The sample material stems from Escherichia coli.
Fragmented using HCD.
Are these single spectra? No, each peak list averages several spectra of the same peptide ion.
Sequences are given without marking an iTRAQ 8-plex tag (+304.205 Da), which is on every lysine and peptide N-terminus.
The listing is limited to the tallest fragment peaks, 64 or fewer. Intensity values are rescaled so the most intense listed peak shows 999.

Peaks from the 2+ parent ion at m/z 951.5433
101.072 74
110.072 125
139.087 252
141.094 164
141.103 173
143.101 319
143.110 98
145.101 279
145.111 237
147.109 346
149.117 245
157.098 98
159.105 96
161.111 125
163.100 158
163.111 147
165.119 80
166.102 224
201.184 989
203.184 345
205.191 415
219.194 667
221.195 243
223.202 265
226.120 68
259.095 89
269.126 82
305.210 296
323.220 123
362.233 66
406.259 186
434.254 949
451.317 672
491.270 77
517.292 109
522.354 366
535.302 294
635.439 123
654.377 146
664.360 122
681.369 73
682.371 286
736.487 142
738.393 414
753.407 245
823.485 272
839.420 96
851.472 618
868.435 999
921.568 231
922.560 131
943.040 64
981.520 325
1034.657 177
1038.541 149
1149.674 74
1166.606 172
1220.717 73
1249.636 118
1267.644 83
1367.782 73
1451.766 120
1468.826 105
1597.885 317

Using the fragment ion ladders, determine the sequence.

The 2+ precursor at m/z 951.5433 corresponds to a neutral mass of 1901.072 Da.

y series, C-terminal residue first, counted from water plus a proton (19.018):
y1 451.317: +432.299 = K(+304.21)
y2 522.354: +71.037 = A
y3 635.439: +113.085 = L/I
y4 736.487: +101.048 = T
y6 921.568: +185.081 = a gap that may be A + N, or G + Q (this step gives no order)
y7 1034.657: +113.089 = L/I
y8 1149.674: +115.017 = D
y9 1220.717: +71.043 = A
y10 1367.782: +147.065 = F
y11 1468.826: +101.044 = T
Subtracting the last y ion from MH+: 433.25 = E with the terminal +304.21

b fragments, read from the N-terminus, starting with one proton (1.007):
b1 434.254: +433.247 = E with the terminal +304.21
b2 535.302: +101.048 = T
b3 682.371: +147.069 = F
b4 753.407: +71.036 = A
b5 868.435: +115.028 = D
b6 981.520: +113.085 = L/I
b7 1038.541: +57.021 = G
b8 1166.606: +128.065 = Q
b9 1267.644: +101.038 = T
b11 1451.766: +184.122 = a gap that may be A + L/I (this step gives no order)
Delta (MH+ - H2O - last b): 432.30 = K(+304.21)

Sequence matched: ETFADIGQTLAK (theoretical mass 1901.072 Da). The masses do not tell L from I, so that choice is not read from the ladders.

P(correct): 99%
Fragment assignments: 868.435 b(5) | 434.254 b(1) | 451.317 y(1) | 522.354 y(2) | 981.520 b(6) | 305.210 tag ion | 535.302 b(2) | 682.371 b(3) | 753.407 b(4) | 921.568 y(6) | 406.259 a(1) | 1034.657 y(7) | 1166.606 b(8) | 1038.541 b(7) | 654.377 a(3) | 736.487 y(4) | 922.560 y(6)+i | 635.439 y(3) | 664.360 b(3)-H2O | 1451.766 b(11) | 1249.636 b(9)-H2O | 517.292 b(2)-H2O | 1468.826 y(11) | 1267.644 b(9) | 1149.674 y(8) | 101.072 imm. Q | 1367.782 y(10) | 1220.717 y(9)